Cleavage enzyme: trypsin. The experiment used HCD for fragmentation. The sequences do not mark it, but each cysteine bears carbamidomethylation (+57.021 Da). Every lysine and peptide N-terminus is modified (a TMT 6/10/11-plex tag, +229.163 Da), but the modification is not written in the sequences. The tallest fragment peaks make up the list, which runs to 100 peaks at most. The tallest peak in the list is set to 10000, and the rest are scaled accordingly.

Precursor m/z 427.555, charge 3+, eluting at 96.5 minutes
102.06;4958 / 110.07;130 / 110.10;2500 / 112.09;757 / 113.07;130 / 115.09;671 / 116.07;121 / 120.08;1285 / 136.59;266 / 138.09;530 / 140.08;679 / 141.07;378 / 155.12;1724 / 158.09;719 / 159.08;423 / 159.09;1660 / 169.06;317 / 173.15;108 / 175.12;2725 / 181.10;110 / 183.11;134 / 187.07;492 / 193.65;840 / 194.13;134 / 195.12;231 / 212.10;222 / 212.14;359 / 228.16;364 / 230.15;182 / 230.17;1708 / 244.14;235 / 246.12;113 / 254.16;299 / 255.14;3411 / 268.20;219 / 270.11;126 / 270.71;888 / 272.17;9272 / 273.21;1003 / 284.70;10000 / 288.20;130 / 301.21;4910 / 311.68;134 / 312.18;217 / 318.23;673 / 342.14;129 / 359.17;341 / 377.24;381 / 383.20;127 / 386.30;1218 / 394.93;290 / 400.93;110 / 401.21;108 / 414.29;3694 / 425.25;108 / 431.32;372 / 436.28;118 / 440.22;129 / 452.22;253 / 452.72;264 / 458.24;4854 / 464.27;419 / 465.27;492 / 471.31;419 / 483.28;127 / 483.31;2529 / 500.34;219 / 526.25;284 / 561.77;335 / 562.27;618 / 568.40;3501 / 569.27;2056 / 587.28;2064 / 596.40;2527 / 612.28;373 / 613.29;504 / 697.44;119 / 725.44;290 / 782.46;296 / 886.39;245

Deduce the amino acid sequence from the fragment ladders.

A precursor at m/z 427.555 with charge 3+ means a neutral mass of 1279.643 Da.

y ions read from the C-terminal end; the starting point is water plus a proton (19.018):
y1 175.12: +156.10 = R
y2 272.17: +97.05 = P
y3 401.21: +129.04 = E
y4 458.24: +57.03 = G
y5 587.28: +129.04 = E
Spacing between the final y ion and MH+: 693.37 = a stretch of undetermined residues

The b series is read from the N-terminus and starts from a proton (1.007):
b1 301.21: +300.20 = A with the terminal +229.16
b2 414.29: +113.08 = L/I

The complement of y 587.28 lies 280.09 from b 414.29: a stretch of undetermined residues

What the steps support is AL{280.09}EGEPR; they leave the rest open. Mass does not tell L from I, so L stands for either.

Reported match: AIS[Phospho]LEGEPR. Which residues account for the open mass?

S[Phospho]L accounts for the 280.09 gap (calc. 280.082).
The whole peptide comes to 1279.638 Da, against 1279.643 measured.

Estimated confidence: very strong
Peak assignments: 102.06 Imm-E; 112.09 Imm-R-NH3; 136.59 y2++; 158.09 y1-NH3; 159.08 int EG-CO; 169.06 int EG-H2O; 175.12 y1; 187.07 int EG; 230.17 whole tag; 254.16 y2-H2O; 255.14 y2-NH3; 272.17 y2; 273.21 a1; 301.21 b1; 383.20 y3-H2O; 386.30 a2; 401.21 y3; 414.29 b2; 440.22 y4-H2O; 458.24 y4; 483.31 b3-H3PO4; 569.27 y5-H2O; 587.28 y5; 596.40 b4-H3PO4; 725.44 b5-H3PO4; 782.46 b6-H3PO4